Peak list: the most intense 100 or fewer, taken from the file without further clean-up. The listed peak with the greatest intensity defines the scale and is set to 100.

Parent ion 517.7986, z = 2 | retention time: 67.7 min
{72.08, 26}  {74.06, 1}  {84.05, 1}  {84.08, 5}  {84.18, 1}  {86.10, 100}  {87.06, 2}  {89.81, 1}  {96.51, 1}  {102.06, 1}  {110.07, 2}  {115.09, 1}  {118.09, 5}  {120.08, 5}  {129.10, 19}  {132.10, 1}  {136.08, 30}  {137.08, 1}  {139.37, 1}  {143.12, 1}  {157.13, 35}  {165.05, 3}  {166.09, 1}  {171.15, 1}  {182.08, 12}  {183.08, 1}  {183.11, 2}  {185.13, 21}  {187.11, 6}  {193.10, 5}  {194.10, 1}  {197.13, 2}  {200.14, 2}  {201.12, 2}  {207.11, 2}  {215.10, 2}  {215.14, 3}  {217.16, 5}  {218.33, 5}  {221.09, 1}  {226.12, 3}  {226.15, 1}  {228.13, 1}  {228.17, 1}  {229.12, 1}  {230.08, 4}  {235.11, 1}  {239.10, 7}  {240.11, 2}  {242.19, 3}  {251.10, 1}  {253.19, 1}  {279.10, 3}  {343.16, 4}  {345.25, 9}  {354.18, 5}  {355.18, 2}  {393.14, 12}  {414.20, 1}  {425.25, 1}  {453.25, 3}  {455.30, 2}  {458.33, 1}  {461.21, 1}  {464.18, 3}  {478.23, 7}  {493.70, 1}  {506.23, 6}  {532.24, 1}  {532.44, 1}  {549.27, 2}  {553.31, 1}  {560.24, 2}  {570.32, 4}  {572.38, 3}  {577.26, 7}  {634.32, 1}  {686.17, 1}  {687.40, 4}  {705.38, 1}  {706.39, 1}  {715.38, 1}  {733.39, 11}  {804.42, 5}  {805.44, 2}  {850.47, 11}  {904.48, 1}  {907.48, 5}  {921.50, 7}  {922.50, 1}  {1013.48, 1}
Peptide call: IAYDNIKVV (high)
Modifications: none | Elemental formula: C48H79N11O14 | Intensity explained: 68% | Cleavages seen: 8 of 8 | Protein: DNA-directed RNA polymerase I subunit RPA43 (POLR1F, Q3B726) | Protein positions: 91-99 | Stretches of unproven order: none
Fragment annotation: 72.08 (imm(V)); 84.08 (imm(K-NH3)); 86.10 (imm(L/I)); 87.06 (imm(N)); 118.09 (y1); 136.08 (imm(Y)); 137.08 (imm(Y) M+1); 157.13 (a2); 185.13 (b2); 200.14 (internal NI-CO); 207.11 (internal AY-CO); 217.16 (y2); 228.13 (internal NI); 228.17 (internal KV); 230.08 (internal DN); 235.11 (internal AY); 242.19 (internal IK); 251.10 (internal YD-CO); 279.10 (internal YD); 343.16 (internal DNI); 345.25 (y3); 393.14 (internal YDN); 455.30 (internal NIKV); 458.33 (y4); 464.18 (internal AYDN); 506.23 (internal YDNI); 549.27 (a5); 560.24 (b5-NH3); 572.38 (y5); 577.26 (b5); 687.40 (y6); 850.47 (y7); 904.48 (y8-NH3); 921.50 (y8); 922.50 (y8 M+1)

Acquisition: In terms of species, the sample is from Homo sapiens. Recorded for this sample: extract: MHC class I immunoprecipitated peptides. Peptides analyzed as is, no protease digest. The mass spectrometer used for acquisition was orbitrap.